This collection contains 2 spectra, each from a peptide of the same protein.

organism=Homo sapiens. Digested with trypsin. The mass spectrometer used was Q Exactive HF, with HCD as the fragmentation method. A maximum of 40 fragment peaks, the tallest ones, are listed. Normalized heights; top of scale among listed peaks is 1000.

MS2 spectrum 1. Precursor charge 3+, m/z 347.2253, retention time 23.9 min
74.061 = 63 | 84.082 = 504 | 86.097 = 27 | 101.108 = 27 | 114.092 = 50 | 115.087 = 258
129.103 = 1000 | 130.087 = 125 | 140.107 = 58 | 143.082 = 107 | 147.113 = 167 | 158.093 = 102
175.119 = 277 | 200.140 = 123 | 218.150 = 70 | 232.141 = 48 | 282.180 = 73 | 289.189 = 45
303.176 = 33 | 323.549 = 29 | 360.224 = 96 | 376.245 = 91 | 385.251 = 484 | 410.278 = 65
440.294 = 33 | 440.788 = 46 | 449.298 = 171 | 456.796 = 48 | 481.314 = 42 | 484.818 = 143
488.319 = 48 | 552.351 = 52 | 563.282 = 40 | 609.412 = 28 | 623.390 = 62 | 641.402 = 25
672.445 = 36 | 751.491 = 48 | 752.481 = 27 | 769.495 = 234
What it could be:
  AAKPK[Propionyl]KAAAK (confidence 0.90)
Matched peaks:
- y1-H2O, 129.103
- Imm-K-NH3, 84.082
- y7++, 385.251
- a2, 115.087
- y7, 769.495
- y8++, 449.298
- y1, 147.113
- y9++, 484.818
- y1-NH3, 130.087
- y2-H2O, 200.140
- b2, 143.082
- y4, 360.224
- b7++, 376.245
- int(PK[Propionyl]), 282.180
- y2, 218.150
- int(KPK[Propionyl]), 410.278
- y1++, 74.061
- int(PK[Propionyl]KAAA), 623.390
- b5, 552.351
- y5, 488.319
- b7, 751.491
- y8-NH3++, 440.788
- y3, 289.189
- int(AKPK[Propionyl]), 481.314
- y6, 672.445
- y9+++, 323.549
- Imm-K, 101.108

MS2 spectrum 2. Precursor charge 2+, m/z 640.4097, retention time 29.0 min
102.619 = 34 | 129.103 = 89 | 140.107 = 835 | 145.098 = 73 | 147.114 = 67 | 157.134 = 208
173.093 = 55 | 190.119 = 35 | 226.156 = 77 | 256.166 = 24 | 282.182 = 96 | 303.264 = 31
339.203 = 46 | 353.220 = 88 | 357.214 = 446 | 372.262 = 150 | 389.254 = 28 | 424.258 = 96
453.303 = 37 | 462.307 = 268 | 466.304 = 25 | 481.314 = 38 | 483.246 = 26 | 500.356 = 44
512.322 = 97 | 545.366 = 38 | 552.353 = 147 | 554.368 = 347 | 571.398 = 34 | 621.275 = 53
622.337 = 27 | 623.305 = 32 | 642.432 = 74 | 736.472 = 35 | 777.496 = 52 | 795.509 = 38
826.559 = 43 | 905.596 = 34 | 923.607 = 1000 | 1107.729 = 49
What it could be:
  TAK[Propionyl]PK[Propionyl]AAKPKK (confidence 0.90)
Matched peaks:
- y8, 923.607
- b3, 357.214
- y9++, 554.368
- y8++, 462.307
- y3, 372.262
- int(PK[Propionyl]AAK), 552.353
- int(PK[Propionyl]AA), 424.258
- int(K[Propionyl]P), 282.182
- y1-H2O, 129.103
- int(AK[Propionyl]P), 353.220
- int(KP), 226.156
- y6, 642.432
- a2, 145.098
- y1, 147.114
- b2, 173.093
- y9, 1107.729
- b3-H2O, 339.203
- y4, 500.356
- y7, 826.559
- y5, 571.398
- int(K[Propionyl]PK[Propionyl]), 466.304
- int(AK[Propionyl]), 256.166

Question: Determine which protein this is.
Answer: Histone H1.4 (H1-4, P10412).

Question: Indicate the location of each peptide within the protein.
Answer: TAKPKAAKPKK (203-213), AAKPKKAAAK (208-217).

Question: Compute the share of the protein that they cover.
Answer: The peptides cover 15 of the 219 residues, i.e. 7%.